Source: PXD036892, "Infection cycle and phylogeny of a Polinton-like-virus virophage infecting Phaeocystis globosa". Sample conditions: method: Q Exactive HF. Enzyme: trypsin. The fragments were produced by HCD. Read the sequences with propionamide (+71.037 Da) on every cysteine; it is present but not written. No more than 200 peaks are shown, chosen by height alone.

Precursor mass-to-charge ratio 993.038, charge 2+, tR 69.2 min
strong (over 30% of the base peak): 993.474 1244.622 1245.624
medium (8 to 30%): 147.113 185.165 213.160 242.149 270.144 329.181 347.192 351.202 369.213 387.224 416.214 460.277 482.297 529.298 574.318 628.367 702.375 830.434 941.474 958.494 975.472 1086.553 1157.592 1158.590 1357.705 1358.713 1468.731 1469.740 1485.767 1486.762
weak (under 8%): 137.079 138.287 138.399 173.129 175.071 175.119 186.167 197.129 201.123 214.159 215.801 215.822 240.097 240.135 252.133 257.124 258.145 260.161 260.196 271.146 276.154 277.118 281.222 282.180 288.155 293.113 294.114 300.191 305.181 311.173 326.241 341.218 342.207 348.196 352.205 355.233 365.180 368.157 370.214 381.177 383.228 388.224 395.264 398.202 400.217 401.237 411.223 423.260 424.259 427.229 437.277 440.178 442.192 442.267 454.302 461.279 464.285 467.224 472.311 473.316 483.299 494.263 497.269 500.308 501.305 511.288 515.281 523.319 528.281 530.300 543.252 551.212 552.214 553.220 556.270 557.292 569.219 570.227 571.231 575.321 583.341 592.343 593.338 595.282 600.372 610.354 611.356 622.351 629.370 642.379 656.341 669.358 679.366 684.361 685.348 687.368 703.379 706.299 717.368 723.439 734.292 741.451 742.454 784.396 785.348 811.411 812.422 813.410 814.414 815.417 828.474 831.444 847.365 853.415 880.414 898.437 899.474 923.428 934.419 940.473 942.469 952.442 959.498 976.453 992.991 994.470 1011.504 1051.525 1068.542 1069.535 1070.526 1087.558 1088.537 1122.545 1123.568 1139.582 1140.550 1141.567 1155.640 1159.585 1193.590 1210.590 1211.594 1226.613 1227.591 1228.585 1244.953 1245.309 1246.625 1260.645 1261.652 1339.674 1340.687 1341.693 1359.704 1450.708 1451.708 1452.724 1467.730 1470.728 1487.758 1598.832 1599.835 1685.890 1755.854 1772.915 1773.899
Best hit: VISSIQLSAQQQQNLAEK, probability 0.99
Elemental formula: C84H145N25O30
Calculated mass: 1984.0589 Da
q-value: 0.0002
Measured neutral mass: 1984.061 Da
Ions assigned:
- y1, 147.113
- internal-IS-CO, 173.129
- internal-SS, 175.071
- a2, 185.165
- a2 13C, 186.167
- internal-IS, 201.123
- b2, 213.160
- internal-IQ, 242.149
- internal-QQ, 257.124
- y2-H2O, 258.145
- internal-ISS-H2O, 270.144
- internal-ISS-H2O 13C, 271.146
- y2, 276.154
- b3-H2O, 282.180
- internal-ISS, 288.155
- b3, 300.191
- y3-H2O, 329.181
- y3, 347.192
- y3 13C, 348.196
- internal-IQL, 355.233
- b4-H2O, 369.213
- b4-H2O 13C, 370.214
- b4, 387.224
- b4 13C, 388.224
- internal-QLSA, 400.217
- internal-ISSI, 401.237
- internal-SSIQ, 416.214
- internal-QNLA, 427.229
- y4-H2O, 442.267
- y4, 460.277
- y4 13C, 461.279
- a5, 472.311
- a5 13C, 473.316
- b5-H2O, 482.297
- b5-H2O 13C, 483.299
- b5, 500.308
- y5-NH3, 557.292
- y5, 574.318
- y5 13C, 575.321
- a6, 600.372
- b6-H2O, 610.354
- b6-H2O 13C, 611.356
- b6, 628.367
- b6 13C, 629.370
- y6-H2O, 684.361
- y6-NH3, 685.348
- y6, 702.375
- y6 13C, 703.379
- b7-H2O, 723.439
- b7, 741.451
- b7 13C, 742.454
- y7-H2O, 812.422
- y7-NH3, 813.410
- y7-NH3 13C, 814.414
- y7-NH3 13C2, 815.417
- b8, 828.474
- y7, 830.434
- y7 13C, 831.444
- y8-H2O, 940.473
- y8-NH3, 941.474
- y8, 958.494
- y8 13C, 959.498
- y9-H2O, 1068.542
- y9-NH3, 1069.535
- y9, 1086.553
- y9 13C, 1087.558
- y10-H2O, 1139.582
- b11, 1155.640
- y10, 1157.592
- y10 13C, 1158.590
- y10 13C2, 1159.585
- y11-H2O, 1226.613
- y11-NH3, 1227.591
- y11-NH3 13C, 1228.585
- y11, 1244.622
- y11 13C, 1245.624
- y11 13C2, 1246.625
- y12-NH3, 1340.687
- y12-NH3 13C, 1341.693
- y12, 1357.705
- y12 13C, 1358.713
- y13-NH3, 1468.731
- y13-NH3 13C, 1469.740
- y13, 1485.767
- y13 13C, 1486.762
- y13 13C2, 1487.758
- y14, 1598.832
- y14 13C, 1599.835
- y15, 1685.890
- y16, 1772.915